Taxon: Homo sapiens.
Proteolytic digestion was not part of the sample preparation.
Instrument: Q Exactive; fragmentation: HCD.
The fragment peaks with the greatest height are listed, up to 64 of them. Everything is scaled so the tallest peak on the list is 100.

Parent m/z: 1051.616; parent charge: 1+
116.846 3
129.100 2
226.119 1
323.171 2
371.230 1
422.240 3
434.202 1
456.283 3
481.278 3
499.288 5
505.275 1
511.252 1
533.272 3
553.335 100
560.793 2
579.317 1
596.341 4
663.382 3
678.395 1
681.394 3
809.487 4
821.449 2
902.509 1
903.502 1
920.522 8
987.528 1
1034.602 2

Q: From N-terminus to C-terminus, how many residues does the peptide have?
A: 9 residues in total.

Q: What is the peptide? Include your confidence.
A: IEKQPPQVL
Estimated probability: 0.99

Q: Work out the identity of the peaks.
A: 456.283 y4 | 553.335 y5 | 681.394 y6 | 809.487 y7 | 371.230 b3 | 499.288 b4 | 596.341 b5 | 821.449 b7 | 920.522 b8 | 481.278 b4-H2O | 579.317 b5-NH3 | 902.509 b8-H2O | 903.502 b8-NH3 | 226.119 QP internal | 323.171 QPP internal | 422.240 PPQV internal

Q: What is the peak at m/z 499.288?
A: mz=499.288; ion=b4; description=the first 4 residues (IEKQ), charge 1+